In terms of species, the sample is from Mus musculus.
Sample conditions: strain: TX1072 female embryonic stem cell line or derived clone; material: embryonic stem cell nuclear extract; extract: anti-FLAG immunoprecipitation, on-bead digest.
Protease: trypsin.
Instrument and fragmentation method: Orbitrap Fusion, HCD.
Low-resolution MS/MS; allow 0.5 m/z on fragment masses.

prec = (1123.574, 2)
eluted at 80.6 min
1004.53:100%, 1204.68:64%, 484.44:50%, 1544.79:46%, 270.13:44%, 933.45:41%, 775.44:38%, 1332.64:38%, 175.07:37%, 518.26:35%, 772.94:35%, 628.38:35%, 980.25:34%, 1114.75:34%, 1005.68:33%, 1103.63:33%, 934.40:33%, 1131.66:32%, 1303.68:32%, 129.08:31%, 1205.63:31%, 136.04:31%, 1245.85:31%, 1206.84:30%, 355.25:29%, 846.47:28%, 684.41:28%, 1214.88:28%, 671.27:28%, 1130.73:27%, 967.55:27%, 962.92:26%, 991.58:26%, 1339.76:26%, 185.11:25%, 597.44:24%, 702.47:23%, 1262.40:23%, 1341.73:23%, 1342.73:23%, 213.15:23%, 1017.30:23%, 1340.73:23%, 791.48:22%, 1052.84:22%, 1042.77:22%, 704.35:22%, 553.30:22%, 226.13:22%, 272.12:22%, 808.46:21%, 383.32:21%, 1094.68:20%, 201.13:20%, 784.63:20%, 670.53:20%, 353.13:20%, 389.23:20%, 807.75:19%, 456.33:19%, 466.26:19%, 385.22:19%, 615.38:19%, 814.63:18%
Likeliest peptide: VLGLTMSPDGATVASAAADETLR [high]
Molecular formula: C94H160N26O35S
Share of listed intensity explained: 52%
Source protein: Cell division cycle protein 20 homolog (Cdc20, Q9JJ66)
Position in protein: 446-468
Species: Mus musculus
Order not fixed by the main ion series: V1-L2, P8-D9, G10-A11, A18-D19, T21-L22
Ions assigned: y1 at 175.07, a2 at 185.11, b2 at 213.15, b3 at 270.13, a4 at 355.25, b4 at 383.32, y3 at 389.23, a5 at 456.33, b5-H2O at 466.26, b5 at 484.44, y4 at 518.26, b6-H2O at 597.44, b6 at 615.38, b7-H2O at 684.41, b7 at 702.47, y6 at 704.35, y16++ at 772.94, y7 at 775.44, y8 at 846.47, y9 at 933.45, y10 at 1004.53, y10 iso1 at 1005.68, y11 at 1103.63, prec-H2O++ at 1114.75, y12 at 1204.68, y12 iso1 at 1205.63, y14 at 1332.64, y16 at 1544.79